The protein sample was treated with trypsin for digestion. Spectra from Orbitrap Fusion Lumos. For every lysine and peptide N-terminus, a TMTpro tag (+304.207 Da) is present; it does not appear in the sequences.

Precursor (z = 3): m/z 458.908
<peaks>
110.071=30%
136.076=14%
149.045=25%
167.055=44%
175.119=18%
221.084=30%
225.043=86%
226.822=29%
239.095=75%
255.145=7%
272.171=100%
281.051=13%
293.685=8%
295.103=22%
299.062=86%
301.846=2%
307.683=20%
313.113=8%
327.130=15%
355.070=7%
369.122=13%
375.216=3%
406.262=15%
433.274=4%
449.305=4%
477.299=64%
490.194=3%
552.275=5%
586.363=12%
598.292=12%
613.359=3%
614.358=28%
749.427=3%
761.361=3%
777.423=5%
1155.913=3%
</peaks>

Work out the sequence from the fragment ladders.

A neutral mass of 1373.702 Da follows from the precursor at m/z 458.908 with charge 3+.

y series, C-terminal end first, starting from the mass of water plus a proton (19.018):
y1 175.119: +156.101 = R
y2 272.171: +97.052 = P
y? 598.292: +326.121 = tentatively Y + Y
y? 761.361: +163.069 = Y
Delta mass, final y ion to intact peptide (MH+): 613.35 = an unassigned stretch

Starting from a proton (1.007), the b series reads from the N-terminus:
b1 406.262: +405.255 = T with the terminal +304.21
b2 477.299: +71.037 = A
b3 614.358: +137.059 = H
b4 777.423: +163.065 = Y

From these steps alone: TAHY{326.121}PR.

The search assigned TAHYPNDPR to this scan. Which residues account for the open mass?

PND accounts for the 326.121 gap (calc. 326.123).
Calculated mass 1373.701 Da; observed 1373.702 Da.

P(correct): 99%
Identified fragments: 110.071 = imm. H | 136.076 = imm. Y | 175.119 = y(1) | 255.145 = y(2)-NH3 | 272.171 = y(2) | 307.683 = b(3)++ | 327.130 = internal PND | 406.262 = b(1) | 449.305 = a(2) | 477.299 = b(2) | 490.194 = internal YPND | 552.275 = b(7)++ | 586.363 = a(3) | 598.292 = y(5) | 614.358 = b(3) | 749.427 = a(4) | 761.361 = y(6) | 777.423 = b(4)